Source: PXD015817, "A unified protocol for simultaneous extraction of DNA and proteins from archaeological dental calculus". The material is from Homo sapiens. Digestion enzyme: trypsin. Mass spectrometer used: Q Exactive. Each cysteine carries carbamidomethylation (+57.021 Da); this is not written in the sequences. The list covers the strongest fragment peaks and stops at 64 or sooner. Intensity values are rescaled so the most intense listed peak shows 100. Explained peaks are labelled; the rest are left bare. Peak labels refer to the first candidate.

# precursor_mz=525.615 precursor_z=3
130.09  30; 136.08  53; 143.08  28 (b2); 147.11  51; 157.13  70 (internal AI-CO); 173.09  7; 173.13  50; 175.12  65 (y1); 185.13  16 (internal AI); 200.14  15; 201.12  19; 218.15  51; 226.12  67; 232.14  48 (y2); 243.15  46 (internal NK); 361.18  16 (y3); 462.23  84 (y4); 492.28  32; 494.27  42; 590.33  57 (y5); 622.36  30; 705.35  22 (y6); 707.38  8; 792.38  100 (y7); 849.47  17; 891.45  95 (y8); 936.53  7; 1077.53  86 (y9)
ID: AAINKWVSN(+0.98)KTEGR (prob. 99%)
Modifications: deamidation on N9
Explained intensity: 60%
Cleavages seen: 10 of 13
Protein match: Antithrombin-III (SERPINC1, P01008)
Organism: Homo sapiens
Measured neutral mass: 1573.823 Da